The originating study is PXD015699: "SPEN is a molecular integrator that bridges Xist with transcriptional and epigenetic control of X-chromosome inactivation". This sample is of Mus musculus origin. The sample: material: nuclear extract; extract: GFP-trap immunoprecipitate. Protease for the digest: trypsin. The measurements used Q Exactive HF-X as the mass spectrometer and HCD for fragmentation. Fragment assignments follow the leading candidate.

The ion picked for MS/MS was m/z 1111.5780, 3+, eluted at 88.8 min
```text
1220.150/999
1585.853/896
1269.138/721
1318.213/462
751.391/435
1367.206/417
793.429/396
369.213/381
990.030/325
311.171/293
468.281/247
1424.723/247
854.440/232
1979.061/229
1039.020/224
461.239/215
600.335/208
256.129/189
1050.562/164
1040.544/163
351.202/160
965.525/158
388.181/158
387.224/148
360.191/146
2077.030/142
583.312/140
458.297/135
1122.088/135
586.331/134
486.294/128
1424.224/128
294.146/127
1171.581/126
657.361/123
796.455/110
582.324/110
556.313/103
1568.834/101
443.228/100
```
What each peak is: internal-VNP 311.17 | internal-PVY 360.19 | b4-H2O 369.21 | b4 387.22 | internal-SSVN 388.18 | a5 458.30 | internal-PVYT 461.24 | b5-H2O 468.28 | b5 486.29 | internal-PVPVY 556.31 | b6-H2O 582.32 | b6-NH3 583.31 | b6 600.34 | internal-PVPVYT 657.36 | y6 751.39 | y15++ 793.43 | b8 796.46 | y8 965.53 | y19-H3PO4++ 990.03 | y19++ 1039.02 | y21-H3PO4++ 1122.09 | y23-H3PO4++ 1220.15 | y23++ 1269.14 | y25-H3PO4++ 1318.21 | y25++ 1367.21 | y26++ 1424.22 | y26++ iso1 1424.72 | y15-NH3 1568.83 | y15 1585.85 | y19-H3PO4 1979.06 | y19 2077.03
Proposed sequence: VLSSVNPVPVYTPNLS(+79.97)PPANAGITLPMRGYK
Confidence: 0.85
Modified residues: phosphorylation on S16
Molecular formula: C148H239N38O45PS
Precursor error: +2.5 ppm
Explained intensity: 86%
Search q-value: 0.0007
Measured neutral mass: 3331.712 Da
Order not shown by the fragments: V1-S4, P7-V8, P9-T12, P13-S16, P17-I23, T24-L25, P26-K31